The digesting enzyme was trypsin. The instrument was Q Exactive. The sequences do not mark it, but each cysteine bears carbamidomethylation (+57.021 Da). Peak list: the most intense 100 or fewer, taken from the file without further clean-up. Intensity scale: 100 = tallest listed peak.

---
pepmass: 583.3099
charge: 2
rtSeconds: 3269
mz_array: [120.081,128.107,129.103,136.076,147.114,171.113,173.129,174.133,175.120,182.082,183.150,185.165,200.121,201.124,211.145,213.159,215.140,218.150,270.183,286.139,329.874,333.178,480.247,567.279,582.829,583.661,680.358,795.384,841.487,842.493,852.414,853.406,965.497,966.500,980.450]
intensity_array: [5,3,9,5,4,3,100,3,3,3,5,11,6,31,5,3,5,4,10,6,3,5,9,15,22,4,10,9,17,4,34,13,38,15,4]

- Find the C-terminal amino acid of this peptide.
  Lysine, i.e. K.

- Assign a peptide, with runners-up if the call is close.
  TVLGDISFDAK
Confidence: 99%
Also possible: -

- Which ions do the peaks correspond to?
    120.081 imm F
  129.103 y1-H2O
  147.114 y1
  171.113 int(LG)
  173.129 a2
  174.133 a2 isotope
  185.165 int(VL-CO)
  201.124 b2
  213.159 int(VL)
  218.150 y2
  270.183 int(VLG)
  286.139 int(LGD)
  333.178 y3
  480.247 y4
  567.279 y5
  680.358 y6
  795.384 y7
  852.414 y8
  965.497 y9
  966.500 y9 isotope

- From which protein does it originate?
  Leu/Ile/Val-binding protein homolog 2 (BruAb1_1765, Q57BA1), residues 335 to 345.

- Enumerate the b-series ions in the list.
  b2.

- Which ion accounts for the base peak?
  The peak at m/z 173.129 is a2: the first 2 residues (TV), charge 1+, minus CO.